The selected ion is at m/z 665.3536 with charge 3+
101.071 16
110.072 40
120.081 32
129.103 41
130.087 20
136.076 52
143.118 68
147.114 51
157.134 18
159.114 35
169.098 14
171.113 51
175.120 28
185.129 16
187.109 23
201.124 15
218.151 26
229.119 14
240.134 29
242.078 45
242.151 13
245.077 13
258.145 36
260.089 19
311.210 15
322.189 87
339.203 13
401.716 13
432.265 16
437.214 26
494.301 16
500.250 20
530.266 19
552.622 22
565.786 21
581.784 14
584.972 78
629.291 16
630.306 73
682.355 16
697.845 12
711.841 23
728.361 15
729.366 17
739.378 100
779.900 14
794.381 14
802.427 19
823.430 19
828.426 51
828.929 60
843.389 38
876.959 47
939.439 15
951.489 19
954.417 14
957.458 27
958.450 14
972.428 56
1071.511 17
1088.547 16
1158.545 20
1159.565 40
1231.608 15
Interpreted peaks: {"a(2)": 101.071, "imm(H)": 110.072, "y(1)-H2O": 129.103, "y(1)-NH3": 130.087, "imm(Y)": 136.076, "y(1)": 147.114, "y(2)-NH3": 201.124, "y(2)": 218.151, "b(3)": 242.151, "a(4)": 311.210, "b(4)": 339.203, "y(4)": 494.301, "y(16)+++": 584.972, "y(13)++": 729.366, "y(14)++": 779.900, "y(7)": 823.430, "y(15)++": 828.426, "y(15)++ M+1": 828.929, "y(16)++": 876.959, "y(8)": 951.489, "y(9)-NH3": 1071.511, "y(9)": 1088.547, "y(10)": 1159.565}
Proposed sequence: AGLPPTAQVAHQEAEYLAK - 99%
PTMs: none; Precursor error: +6.1 ppm; Intensity explained: 37%; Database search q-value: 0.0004; Species: Saccharomyces cerevisiae; Cleavage: one end was not made by the enzyme; Order not shown by the fragments: A1-L3, A7-V9, E13-E15, Y16-L17

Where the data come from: Sample organism: Saccharomyces cerevisiae. Sample details: material: mitochondria; genotype: wild type; method: Orbitrap Exploris 480, DDA positive mode. The enzyme used for digestion was trypsin. The technique used to fragment the peptides was HCD.